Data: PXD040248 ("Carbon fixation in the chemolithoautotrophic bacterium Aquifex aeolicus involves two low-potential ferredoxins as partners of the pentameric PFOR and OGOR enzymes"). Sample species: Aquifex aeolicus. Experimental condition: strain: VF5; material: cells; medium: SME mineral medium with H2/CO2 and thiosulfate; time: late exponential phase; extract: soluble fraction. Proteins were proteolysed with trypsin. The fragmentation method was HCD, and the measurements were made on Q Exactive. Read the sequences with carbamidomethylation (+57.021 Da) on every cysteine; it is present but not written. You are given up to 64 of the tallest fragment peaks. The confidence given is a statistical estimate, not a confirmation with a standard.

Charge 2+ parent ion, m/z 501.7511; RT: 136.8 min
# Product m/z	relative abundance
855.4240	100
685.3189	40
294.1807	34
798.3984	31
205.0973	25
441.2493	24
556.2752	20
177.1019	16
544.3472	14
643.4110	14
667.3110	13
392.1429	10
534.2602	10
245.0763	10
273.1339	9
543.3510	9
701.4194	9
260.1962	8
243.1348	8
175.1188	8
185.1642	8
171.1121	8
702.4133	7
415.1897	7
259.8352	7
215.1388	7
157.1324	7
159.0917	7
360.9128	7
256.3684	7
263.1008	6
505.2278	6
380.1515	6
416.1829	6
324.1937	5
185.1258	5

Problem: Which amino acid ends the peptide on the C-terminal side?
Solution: Lysine, K.

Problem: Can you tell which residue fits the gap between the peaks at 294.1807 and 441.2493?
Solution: A difference of 147.0686 is observed; it matches phenylalanine (F), residue mass 147.0684.

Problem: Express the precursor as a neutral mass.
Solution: Taking the proton mass 1.00728 off the m/z and then multiplying by 2 gives 1001.488 Da.

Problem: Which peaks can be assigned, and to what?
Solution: 294.1807 -> y2; 441.2493 -> y3; 556.2752 -> y4; 685.3189 -> y5; 798.3984 -> y6; 855.4240 -> y7; 205.0973 -> b2; 667.3110 -> y5-18; 177.1019 -> a2; 171.1121 -> internal GL; 215.1388 -> internal LE-28; 243.1348 -> internal LE; 245.0763 -> internal ED; 263.1008 -> internal DF; 392.1429 -> internal EDF; 505.2278 -> internal LEDF

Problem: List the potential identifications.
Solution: FGLEDFFK
Match probability: 0.99
Alternatives: -

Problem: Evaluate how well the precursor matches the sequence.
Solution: The theoretical value, m/z 501.7502, yields a relative error of +1.8 ppm.

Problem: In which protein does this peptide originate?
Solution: Uncharacterized protein aq_1439 (aq_1439, O67428), residues 586 to 593.

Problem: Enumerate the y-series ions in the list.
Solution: y2, y3, y4, y5, y6 and y7.